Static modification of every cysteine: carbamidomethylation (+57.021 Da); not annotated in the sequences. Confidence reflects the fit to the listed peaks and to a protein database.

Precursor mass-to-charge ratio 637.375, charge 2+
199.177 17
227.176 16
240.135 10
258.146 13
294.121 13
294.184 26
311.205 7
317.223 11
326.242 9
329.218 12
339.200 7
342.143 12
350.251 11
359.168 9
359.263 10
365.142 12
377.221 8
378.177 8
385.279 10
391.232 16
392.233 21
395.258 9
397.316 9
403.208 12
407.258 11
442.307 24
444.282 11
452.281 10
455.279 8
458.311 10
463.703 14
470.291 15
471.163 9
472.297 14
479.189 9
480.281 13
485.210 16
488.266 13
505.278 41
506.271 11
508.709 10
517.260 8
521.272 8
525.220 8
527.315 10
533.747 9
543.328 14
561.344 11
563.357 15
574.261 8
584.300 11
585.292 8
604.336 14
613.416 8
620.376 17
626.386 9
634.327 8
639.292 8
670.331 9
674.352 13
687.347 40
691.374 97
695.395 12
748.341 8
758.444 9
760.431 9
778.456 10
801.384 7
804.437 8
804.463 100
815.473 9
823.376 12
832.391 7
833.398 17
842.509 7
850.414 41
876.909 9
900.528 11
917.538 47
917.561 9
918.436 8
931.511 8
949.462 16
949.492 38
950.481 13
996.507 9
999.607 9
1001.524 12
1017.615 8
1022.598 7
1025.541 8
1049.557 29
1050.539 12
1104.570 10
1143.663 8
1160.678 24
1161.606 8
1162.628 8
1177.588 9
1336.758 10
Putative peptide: IGSVLISVNPFK
Confidence: 99%
Mods: none
Molecular formula: C60H100N14O16
Calculated mass: 1272.7442 Da
Precursor neutral mass: 1272.735 Da
Peptide ends: one end was not made by the enzyme
Assigned peaks: 240.14: b3-H2O, 258.15: b3, 294.18: y2, 326.24: internal-VLI, 339.20: b4-H2O, 359.17: internal-NPF, 391.23: y3, 452.28: b5-H2O, 470.29: b5, 505.28: y4, 543.33: y10-H2O 2+, 604.34: y5, 674.35: y6-NH3, 691.37: y6, 804.46: y7, 900.53: y8-NH3, 917.54: y8, 1143.66: y11-NH3, 1160.68: y11

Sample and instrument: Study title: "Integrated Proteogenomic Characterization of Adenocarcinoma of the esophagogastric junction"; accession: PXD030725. The biological material was derived from Homo sapiens. Peptides were produced with trypsin as the protease. The mass spectrometer was autoflex.